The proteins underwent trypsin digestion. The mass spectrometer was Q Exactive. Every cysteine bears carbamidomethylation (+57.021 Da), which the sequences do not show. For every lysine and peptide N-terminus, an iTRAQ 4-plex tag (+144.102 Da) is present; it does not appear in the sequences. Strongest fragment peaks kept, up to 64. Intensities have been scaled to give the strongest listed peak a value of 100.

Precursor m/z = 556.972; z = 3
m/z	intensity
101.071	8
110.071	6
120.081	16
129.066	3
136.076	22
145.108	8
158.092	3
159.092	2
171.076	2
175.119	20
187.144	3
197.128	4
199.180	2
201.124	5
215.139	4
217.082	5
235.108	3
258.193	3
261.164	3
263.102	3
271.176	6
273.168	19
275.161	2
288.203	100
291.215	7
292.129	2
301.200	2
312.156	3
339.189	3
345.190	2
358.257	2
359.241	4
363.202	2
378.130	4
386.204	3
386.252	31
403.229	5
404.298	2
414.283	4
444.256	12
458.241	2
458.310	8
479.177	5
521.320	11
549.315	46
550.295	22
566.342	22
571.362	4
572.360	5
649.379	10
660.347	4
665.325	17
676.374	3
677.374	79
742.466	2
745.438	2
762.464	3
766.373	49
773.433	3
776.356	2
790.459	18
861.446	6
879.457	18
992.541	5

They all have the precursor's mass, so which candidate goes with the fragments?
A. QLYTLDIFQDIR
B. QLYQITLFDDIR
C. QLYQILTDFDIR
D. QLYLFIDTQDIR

Which one? C, QLYQILTDFDIR.

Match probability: 99%
Peak labels:
- 101.071: immonium Q
- 120.081: immonium F
- 136.076: immonium Y
- 145.108: tag ion
- 158.092: y1-NH3
- 175.119: y1
- 187.144: internal LT-CO
- 197.128: internal LT-H2O
- 215.139: internal LT
- 217.082: internal TD
- 235.108: internal DF-CO
- 263.102: internal DF
- 271.176: y2-NH3
- 273.168: b1
- 288.203: y2
- 292.129: internal YQ
- 358.257: a2
- 378.130: internal DFD
- 386.204: y3-NH3
- 386.252: b2
- 403.229: y3
- 479.177: internal TDFD
- 521.320: a3
- 549.315: b3
- 550.295: y4
- 649.379: a4
- 660.347: b4-NH3
- 665.325: y5
- 677.374: b4
- 762.464: a5
- 766.373: y6
- 773.433: b5-NH3
- 790.459: b5
- 861.446: y7-H2O
- 879.457: y7
- 992.541: y8